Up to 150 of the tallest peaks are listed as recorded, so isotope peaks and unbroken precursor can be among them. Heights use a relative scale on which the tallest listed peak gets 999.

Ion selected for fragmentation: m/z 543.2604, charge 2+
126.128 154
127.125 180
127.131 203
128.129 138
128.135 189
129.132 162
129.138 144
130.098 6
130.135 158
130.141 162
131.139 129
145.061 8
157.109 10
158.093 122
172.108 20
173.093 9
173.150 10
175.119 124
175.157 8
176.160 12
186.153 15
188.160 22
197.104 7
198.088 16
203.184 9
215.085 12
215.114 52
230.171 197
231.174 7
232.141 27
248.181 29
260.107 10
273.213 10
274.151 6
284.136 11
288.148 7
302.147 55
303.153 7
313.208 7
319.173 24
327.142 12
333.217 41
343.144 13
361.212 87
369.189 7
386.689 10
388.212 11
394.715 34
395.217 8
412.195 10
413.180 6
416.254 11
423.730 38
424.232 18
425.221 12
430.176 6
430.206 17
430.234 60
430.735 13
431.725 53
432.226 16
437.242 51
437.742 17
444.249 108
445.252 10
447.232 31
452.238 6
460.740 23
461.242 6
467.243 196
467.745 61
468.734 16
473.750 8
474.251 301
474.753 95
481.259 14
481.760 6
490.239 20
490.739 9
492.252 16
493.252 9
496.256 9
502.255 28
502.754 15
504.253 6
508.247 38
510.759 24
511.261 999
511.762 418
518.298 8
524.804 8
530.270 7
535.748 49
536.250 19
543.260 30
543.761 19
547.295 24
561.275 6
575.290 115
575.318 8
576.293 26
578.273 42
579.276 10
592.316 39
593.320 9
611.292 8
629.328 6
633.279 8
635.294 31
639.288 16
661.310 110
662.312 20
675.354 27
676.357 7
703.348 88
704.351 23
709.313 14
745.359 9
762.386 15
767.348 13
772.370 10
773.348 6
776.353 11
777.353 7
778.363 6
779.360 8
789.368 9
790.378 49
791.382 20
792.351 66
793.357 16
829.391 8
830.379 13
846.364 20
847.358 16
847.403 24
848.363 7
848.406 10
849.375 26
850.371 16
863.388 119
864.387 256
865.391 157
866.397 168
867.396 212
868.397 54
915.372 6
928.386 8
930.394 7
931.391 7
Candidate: [+229.1629]-MM[+15.9949]MQSGR [70%]; [+229.1629]-M[+15.9949]MMQSGR [25%]
Positional isomers that this scan does not fully resolve.
Observed mass: 1084.506 Da
Fragment ions (top candidate): 126.13 [tag reporter]; 127.13 [tag reporter]; 127.13 [tag reporter]; 128.13 [tag reporter]; 128.14 [tag reporter]; 129.13 [tag reporter]; 129.14 [tag reporter]; 130.14 [tag reporter]; 130.14 [tag reporter]; 131.14 [tag reporter]; 157.11 [y_1-H2O]; 158.09 [y_1-NH3]; 175.12 [y_1]; 215.11 [y_2-NH3]; 230.17 [intact tag]; 231.17 [intact tag M+1]; 232.14 [y_2]; 302.15 [y_3-NH3]; 303.15 [y_3-NH3 M+1]; 319.17 [y_3]; 333.22 [a_1]; 361.21 [b_1]; 430.21 [y_4-NH3]; 444.25 [b_2-CH4SO]; 445.25 [b_2-CH4SO M+1]; 447.23 [y_4]; 490.24 [b_2-H2O]; 508.25 [b_2]; 511.26 [parent-CH4SO 2+]; 511.76 [parent-CH4SO 2+ M+1]; 543.26 [parent 2+]; 543.76 [parent 2+ M+1]; 575.29 [b_3-CH4SO]; 576.29 [b_3-CH4SO M+1]; 578.27 [y_5]; 579.28 [y_5 M+1]; 611.29 [a_3]; 639.29 [b_3]; 661.31 [y_6-CH4SO]; 662.31 [y_6-CH4SO M+1]; 703.35 [b_4-CH4SO]; 704.35 [b_4-CH4SO M+1]; 767.35 [b_4]; 790.38 [b_5-CH4SO]; 791.38 [b_5-CH4SO M+1]; 847.40 [b_6-CH4SO]; 848.41 [b_6-CH4SO M+1]

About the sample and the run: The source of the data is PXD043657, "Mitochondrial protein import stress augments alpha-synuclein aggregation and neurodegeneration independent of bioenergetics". Organism(s): Mus musculus. Recorded for this sample: material: spinal cord, Triton X-100 insoluble fraction; extract: 0.5% Triton X-100 insoluble fraction. Proteins were proteolysed with trypsin. Instrument used: Orbitrap Fusion Lumos.